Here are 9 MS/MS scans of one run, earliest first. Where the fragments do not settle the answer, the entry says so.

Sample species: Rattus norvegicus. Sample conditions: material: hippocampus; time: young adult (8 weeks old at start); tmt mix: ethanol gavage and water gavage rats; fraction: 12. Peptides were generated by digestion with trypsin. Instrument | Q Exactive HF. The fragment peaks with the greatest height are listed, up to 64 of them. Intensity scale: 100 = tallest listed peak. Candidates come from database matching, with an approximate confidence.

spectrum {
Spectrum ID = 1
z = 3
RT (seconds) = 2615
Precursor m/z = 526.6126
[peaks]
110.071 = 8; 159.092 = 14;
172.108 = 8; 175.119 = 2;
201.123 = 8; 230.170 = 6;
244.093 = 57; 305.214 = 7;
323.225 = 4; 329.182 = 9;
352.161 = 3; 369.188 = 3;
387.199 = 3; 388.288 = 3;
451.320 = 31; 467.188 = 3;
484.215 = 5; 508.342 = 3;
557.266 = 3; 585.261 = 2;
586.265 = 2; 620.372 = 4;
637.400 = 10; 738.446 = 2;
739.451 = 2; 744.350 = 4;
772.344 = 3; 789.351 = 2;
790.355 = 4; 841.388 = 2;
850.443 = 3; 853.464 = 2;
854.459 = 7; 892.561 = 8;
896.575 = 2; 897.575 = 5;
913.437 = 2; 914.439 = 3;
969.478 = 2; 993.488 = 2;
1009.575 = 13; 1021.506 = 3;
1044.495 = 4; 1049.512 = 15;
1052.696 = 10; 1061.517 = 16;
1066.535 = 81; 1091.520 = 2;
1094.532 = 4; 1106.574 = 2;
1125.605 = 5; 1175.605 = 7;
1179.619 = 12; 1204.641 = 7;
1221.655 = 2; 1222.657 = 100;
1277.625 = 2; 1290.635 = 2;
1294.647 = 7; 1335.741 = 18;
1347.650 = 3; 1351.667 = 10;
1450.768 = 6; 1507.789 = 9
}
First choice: AGDLPDRDTWK(+304.21), 0.99
Explained intensity: 25%
Bond coverage: 6 of 10
Protein: Sodium- and chloride-dependent GABA transporter 1 (Slc6a1, P23978)
Order not shown by the fragments: A1-D3, P5-D6, R7-D8
Assigned peaks: 159.09: imm(W); 244.09: b3; 305.21: whole tag; 369.19: internal-PDR; 451.32: y1; 484.22: internal-PDRD; 585.26: internal-PDRDT; 620.37: y2-NH3; 637.40: y2; 738.45: y3; 1009.58: y5; 1221.66: y7

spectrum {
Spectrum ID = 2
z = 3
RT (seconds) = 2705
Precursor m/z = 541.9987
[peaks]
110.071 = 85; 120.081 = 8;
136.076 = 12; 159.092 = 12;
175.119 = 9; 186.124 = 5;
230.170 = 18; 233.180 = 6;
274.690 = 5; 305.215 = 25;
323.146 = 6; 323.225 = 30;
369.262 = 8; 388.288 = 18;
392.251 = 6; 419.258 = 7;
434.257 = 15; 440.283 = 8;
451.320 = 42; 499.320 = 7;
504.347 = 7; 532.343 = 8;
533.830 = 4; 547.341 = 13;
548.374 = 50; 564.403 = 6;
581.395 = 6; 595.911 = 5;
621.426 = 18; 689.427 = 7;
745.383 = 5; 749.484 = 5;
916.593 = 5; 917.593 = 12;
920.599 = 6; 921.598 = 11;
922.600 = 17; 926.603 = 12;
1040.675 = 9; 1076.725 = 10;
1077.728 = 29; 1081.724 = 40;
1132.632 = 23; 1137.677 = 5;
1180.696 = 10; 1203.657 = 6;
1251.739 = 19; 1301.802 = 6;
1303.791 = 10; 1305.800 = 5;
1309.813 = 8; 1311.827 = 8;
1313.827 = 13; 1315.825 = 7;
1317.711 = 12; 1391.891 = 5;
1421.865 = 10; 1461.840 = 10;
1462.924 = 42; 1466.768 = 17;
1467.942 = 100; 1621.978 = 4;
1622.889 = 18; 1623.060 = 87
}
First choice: K(+304.21)AQGWQGLK(+304.21), 0.85; something else, 0.15
Explained intensity: 12%
Bond coverage: 6 of 8
Order not shown by the fragments: K1-A2, Q3-G4
Assigned peaks: 159.09: imm(W); 305.22: whole tag; 451.32: y1; 504.35: b2; 564.40: y2; 621.43: y3; 689.43: b4; 749.48: y4

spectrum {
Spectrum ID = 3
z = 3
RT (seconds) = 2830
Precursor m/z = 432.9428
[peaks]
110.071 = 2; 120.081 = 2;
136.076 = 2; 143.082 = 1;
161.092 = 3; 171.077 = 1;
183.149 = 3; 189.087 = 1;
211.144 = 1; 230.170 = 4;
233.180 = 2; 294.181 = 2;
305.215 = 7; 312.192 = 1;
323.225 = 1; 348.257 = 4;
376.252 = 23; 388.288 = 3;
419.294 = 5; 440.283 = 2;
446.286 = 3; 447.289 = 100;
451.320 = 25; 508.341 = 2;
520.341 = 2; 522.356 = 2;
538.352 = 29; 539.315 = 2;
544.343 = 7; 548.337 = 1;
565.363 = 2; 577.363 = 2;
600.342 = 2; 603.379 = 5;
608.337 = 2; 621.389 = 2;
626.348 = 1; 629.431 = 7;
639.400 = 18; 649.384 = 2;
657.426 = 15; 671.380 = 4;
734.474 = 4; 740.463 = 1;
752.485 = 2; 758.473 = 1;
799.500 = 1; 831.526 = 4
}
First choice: (+304.21)-AAPLTSK(+304.21) picked at isotope +1, 0.90
Explained intensity: 84%
Bond coverage: 6 of 6
Protein: Cytoplasmic polyadenylation element binding protein 3 (Cpeb3, D4AD99)
Order not shown by the fragments: none
Assigned peaks: 161.09: internal-TS-CO; 171.08: internal-TS-H2O; 183.15: internal-PL-CO; 189.09: internal-TS; 211.14: internal-PL; 294.18: internal-PLT-H2O; 305.22: whole tag; 312.19: internal-PLT; 348.26: a1; 376.25: b1; 419.29: a2; 447.29: b2; 451.32: y1; 520.34: y2-H2O; 538.35: y2; 544.34: b3; 621.39: y3-H2O; 629.43: a4; 639.40: y3; 657.43: b4; 734.47: y4-H2O; 740.46: b5-H2O; 752.49: y4; 758.47: b5; 831.53: y5-H2O

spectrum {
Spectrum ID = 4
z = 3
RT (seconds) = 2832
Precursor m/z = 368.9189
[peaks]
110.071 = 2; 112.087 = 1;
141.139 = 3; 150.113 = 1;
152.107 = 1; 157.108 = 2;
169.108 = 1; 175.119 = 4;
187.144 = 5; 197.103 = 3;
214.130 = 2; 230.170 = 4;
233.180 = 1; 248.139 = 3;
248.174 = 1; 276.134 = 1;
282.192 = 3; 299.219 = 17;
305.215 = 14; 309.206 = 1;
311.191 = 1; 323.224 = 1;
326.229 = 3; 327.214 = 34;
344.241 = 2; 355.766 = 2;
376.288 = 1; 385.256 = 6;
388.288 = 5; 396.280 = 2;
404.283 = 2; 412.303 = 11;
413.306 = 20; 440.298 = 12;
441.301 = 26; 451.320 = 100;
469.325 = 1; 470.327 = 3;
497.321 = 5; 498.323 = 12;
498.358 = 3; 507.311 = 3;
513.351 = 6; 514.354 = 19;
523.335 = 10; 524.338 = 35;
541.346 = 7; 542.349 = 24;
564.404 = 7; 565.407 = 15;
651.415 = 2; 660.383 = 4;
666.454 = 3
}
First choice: RGILTLK(+304.21), 0.98
Explained intensity: 49%
Bond coverage: 5 of 6
Order not shown by the fragments: R1-G2
Assigned peaks: 112.09: imm(R-NH3); 197.10: b2-NH3; 214.13: b2; 299.22: a3; 305.22: whole tag; 309.21: b3-H2O; 327.21: b3; 412.30: a4; 440.30: b4; 451.32: y1; 513.35: a5; 523.34: b5-H2O; 541.35: b5; 564.40: y2

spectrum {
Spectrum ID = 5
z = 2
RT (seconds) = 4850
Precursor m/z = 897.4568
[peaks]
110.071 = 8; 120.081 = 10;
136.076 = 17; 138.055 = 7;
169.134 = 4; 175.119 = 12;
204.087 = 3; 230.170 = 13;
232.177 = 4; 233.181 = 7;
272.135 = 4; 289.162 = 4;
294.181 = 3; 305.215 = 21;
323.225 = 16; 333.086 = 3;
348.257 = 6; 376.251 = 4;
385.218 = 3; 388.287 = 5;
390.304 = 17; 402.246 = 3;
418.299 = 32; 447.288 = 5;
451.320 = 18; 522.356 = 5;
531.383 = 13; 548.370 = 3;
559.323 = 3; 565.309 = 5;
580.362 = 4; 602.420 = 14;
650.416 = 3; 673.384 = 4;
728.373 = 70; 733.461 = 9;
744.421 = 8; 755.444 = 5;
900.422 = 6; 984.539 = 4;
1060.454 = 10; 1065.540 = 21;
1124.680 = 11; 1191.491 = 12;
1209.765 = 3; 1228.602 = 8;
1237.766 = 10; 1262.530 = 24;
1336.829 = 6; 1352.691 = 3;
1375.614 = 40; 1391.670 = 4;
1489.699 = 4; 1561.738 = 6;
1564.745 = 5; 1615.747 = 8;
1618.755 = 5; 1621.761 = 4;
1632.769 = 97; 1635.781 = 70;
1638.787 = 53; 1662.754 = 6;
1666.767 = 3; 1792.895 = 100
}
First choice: (+304.21)-IIAMC(+57.02)GDYYIGGR picked at isotope +1, 0.99
Explained intensity: 50%
Bond coverage: 10 of 12
Protein: Ras GTPase-activating protein 1 (Rasa1, P50904)
Order not shown by the fragments: G6-D7
Assigned peaks: 136.08: imm(Y); 175.12: y1; 272.14: y3-NH3; 289.16: y3; 305.22: whole tag; 333.09: internal-C(+57.02)GD; 385.22: y4-NH3; 390.30: a1; 402.25: y4; 418.30: b1; 531.38: b2; 565.31: y5; 602.42: b3; 728.37: y6; 733.46: b4; 900.42: y8; 1060.45: y9; 1065.54: b7; 1191.49: y10; 1228.60: b8; 1262.53: y11; 1375.61: y12; 1391.67: b9; 1792.90: parent

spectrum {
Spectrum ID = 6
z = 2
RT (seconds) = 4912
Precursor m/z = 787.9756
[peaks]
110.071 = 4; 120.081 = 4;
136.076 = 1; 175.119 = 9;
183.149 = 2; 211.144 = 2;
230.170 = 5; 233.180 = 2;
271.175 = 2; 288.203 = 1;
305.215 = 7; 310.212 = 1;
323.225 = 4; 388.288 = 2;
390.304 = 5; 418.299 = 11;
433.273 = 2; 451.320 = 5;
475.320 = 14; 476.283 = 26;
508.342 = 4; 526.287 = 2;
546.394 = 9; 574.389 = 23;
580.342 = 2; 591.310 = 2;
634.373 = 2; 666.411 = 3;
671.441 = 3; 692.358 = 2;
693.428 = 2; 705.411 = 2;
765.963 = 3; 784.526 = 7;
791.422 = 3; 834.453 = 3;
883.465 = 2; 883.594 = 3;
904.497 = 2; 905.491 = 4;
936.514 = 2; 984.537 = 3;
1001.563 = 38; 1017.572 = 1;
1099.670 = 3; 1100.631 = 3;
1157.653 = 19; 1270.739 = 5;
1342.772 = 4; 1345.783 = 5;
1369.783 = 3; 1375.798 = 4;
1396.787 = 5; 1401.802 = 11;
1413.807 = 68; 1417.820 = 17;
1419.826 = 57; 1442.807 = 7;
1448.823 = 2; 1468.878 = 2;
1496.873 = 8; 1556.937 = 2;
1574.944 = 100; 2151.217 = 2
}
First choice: (+304.21)-LGVPIVTDSTLR, 0.99
Explained intensity: 53%
Bond coverage: 10 of 11
Protein: Syntaxin-binding protein 1 (Stxbp1, P61765)
Cleavage: one end was not made by the enzyme
Order not shown by the fragments: S9-T10
Assigned peaks: 175.12: y1; 271.18: y2-NH3; 288.20: y2; 305.22: whole tag; 310.21: internal-VPI; 390.30: a1; 418.30: b1; 475.32: b2; 476.28: y4; 526.29: internal-PIVTD; 546.39: a3; 574.39: b3; 591.31: y5; 671.44: b4; 692.36: y6; 784.53: b5; 791.42: y7; 883.59: b6; 984.54: y9-NH3; 1001.56: y9; 1099.67: b8; 1100.63: y10; 1157.65: y11; 1574.94: parent

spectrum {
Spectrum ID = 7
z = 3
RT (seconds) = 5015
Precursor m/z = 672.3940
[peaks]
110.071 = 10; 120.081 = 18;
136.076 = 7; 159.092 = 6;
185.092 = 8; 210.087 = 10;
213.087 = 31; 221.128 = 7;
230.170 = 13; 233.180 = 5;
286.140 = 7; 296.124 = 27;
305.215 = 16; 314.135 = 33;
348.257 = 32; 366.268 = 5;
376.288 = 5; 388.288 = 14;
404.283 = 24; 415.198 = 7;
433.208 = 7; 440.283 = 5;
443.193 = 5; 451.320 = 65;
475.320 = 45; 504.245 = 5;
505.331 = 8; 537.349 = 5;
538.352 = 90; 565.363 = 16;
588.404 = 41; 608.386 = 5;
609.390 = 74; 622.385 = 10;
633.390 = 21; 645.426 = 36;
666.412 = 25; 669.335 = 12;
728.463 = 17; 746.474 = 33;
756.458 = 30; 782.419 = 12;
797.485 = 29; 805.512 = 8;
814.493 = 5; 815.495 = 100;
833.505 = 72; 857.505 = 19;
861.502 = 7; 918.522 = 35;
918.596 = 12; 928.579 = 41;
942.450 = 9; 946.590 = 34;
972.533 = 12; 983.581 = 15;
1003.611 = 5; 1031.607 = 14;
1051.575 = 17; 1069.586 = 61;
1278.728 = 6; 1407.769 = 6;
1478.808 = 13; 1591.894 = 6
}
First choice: (+304.21)-VALGTSIPDTFASK(+304.21), 0.99
Explained intensity: 70%
Bond coverage: 13 of 13
Protein: Sodium/calcium exchanger 2 (Slc8a2, P48768)
Cleavage: one end was not made by the enzyme
Order not shown by the fragments: none
Assigned peaks: 120.08: imm(F); 185.09: internal-PD-CO; 213.09: internal-PD; 296.12: internal-PDT-H2O; 305.22: whole tag; 314.14: internal-PDT; 376.29: a1; 404.28: b1; 451.32: y1; 475.32: b2; 538.35: y2; 588.40: b3; 609.39: y3; 645.43: b4; 728.46: b5-H2O; 746.47: b5; 756.46: y4; 805.51: a6; 815.50: b6-H2O; 833.51: b6; 857.51: y5; 918.60: a7; 928.58: b7-H2O; 946.59: b7; 972.53: y6; 1051.58: y7-H2O; 1069.59: y7

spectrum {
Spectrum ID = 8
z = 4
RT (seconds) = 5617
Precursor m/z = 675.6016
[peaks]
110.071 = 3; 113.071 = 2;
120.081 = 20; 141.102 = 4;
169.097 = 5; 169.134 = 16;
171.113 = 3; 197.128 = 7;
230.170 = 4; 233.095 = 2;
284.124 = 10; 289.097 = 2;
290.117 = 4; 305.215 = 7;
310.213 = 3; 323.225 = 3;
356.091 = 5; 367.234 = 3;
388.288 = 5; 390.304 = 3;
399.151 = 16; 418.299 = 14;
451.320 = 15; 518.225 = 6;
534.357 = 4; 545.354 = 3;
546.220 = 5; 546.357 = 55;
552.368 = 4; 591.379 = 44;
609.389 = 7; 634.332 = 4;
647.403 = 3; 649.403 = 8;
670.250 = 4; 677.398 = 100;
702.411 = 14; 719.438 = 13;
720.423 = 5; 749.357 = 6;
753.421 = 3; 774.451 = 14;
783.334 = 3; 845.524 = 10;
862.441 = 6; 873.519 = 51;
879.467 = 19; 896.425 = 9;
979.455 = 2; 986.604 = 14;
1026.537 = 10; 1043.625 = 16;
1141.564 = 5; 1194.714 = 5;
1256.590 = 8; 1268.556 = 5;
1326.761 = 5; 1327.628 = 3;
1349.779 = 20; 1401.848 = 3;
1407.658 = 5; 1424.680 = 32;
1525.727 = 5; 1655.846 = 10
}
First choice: unknown

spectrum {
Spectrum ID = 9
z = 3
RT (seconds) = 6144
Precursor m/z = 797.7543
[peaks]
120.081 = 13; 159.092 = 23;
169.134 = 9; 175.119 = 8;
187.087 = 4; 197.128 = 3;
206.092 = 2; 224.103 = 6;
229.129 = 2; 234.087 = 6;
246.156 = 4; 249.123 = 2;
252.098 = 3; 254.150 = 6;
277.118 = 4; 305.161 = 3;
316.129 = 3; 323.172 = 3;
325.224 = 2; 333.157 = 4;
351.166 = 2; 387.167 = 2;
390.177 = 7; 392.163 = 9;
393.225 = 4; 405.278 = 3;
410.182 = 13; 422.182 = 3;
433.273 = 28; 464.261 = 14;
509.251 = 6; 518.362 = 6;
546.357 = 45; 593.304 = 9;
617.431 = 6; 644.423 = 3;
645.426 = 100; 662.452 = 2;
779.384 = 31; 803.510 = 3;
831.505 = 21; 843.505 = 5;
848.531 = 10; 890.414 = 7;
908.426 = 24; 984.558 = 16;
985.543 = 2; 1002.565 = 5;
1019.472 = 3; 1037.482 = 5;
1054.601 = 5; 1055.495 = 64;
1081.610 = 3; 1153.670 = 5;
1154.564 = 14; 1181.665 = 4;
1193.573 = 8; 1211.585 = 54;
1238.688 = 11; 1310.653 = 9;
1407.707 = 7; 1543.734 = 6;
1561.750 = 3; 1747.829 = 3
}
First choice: no peptide assigned